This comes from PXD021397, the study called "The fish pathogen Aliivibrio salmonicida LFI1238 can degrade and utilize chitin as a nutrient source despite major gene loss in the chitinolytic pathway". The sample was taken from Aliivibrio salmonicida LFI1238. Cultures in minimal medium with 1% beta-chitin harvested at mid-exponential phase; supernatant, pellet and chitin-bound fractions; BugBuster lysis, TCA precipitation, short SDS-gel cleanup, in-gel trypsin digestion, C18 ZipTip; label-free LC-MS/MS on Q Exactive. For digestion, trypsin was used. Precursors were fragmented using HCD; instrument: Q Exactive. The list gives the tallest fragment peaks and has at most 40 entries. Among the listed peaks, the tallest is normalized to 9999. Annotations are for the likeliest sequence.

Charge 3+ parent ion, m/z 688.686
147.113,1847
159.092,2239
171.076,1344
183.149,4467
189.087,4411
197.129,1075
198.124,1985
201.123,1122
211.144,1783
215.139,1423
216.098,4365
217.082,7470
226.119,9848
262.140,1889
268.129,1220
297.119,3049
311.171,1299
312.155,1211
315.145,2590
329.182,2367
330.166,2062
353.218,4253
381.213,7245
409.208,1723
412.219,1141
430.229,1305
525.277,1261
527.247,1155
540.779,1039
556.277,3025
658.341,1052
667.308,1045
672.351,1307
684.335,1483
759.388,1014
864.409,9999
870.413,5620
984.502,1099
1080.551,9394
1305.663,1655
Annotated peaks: internal PQ at 226.12 | y8+ at 1080.55 | b2+ at 217.08 | y6+ at 870.41 | internal PI-CO at 183.15 | a2+ at 189.09 | internal SQ at 216.10 | y4+ at 556.28 | internal WQ at 315.15 | internal ISQ at 329.18 | immonium W at 159.09 | b3+ at 330.17 | internal PQ-CO at 198.12 | y2+ at 262.14 | y1+ at 147.11 | internal PI at 211.14 | y3+ at 409.21 | y10+ at 1305.66 | y5+ at 684.34 | internal LT at 215.14 | internal PIWQF at 672.35 | internal SQLT at 430.23 | internal ISQ-H2O at 311.17 | b3-H2O+ at 312.16 | b5-H2O+ at 527.25 | internal IS at 201.12 | b9+ at 984.50 | internal LT-H2O at 197.13 | b6+ at 658.34 | y5-NH3+ at 667.31 | y8++ at 540.78 | b7+ at 759.39
Plausible peptides:
- SEISQLTPQPIWQFFDK (prob. 99%)
Molecular formula: C97H142N22O28
Intensity explained: 74%
Bonds covered: 11 of 16
Source protein: Cytosol non-specific dipeptidase (VSAL_I0973, B6EIE7)
Protein positions: 2-18
Protein's organism: Aliivibrio salmonicida